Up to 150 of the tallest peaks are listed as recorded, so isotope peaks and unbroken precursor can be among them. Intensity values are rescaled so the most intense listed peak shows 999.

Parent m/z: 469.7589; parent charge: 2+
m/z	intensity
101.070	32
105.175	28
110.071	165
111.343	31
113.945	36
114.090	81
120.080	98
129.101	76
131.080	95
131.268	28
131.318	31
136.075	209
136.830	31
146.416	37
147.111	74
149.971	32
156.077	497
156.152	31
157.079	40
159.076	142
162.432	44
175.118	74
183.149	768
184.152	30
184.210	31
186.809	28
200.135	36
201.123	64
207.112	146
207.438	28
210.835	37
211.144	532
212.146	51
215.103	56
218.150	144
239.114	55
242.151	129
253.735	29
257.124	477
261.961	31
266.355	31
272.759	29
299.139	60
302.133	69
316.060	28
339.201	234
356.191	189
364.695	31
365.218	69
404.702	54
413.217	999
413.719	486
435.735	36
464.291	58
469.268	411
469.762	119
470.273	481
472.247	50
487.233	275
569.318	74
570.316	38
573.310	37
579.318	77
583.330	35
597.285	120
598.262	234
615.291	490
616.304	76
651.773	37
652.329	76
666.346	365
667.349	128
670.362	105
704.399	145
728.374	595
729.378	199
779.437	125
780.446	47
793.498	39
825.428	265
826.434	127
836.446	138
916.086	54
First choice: LPLQMVTH
ID confidence: firm, 99%
Formula: C42H71N11O11S; Mass error: -2.4 ppm; Bond coverage: 7 of 7; Organism: Homo sapiens; Precursor neutral mass: 937.503 Da; Stretches of unproven order: none
Marked peaks: 156.08 y1, 257.12 y2, 356.19 y3, 487.23 y4, 615.29 y5, 728.37 y6, 364.70 y6^2, 825.43 y7, 413.22 y7^2, 211.14 b2, 583.33 b5, 239.11 y2-H2O, 597.29 y5-H2O, 598.26 y5-NH3, 404.70 y7-NH3^2, 183.15 a2, 469.76 precursor^2, 201.12 internal VT, 242.15 internal LQ, 339.20 internal PLQ, 670.36 internal PLQMVT, 101.07 Q immonium, 110.07 H immonium, 157.08 y1 M+1, 184.15 a2 M+1, 212.15 b2 M+1, 413.72 y7^2 M+1, 729.38 y6 M+1, 826.43 y7 M+1

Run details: The sample comes from Homo sapiens. The fragments were produced by HCD.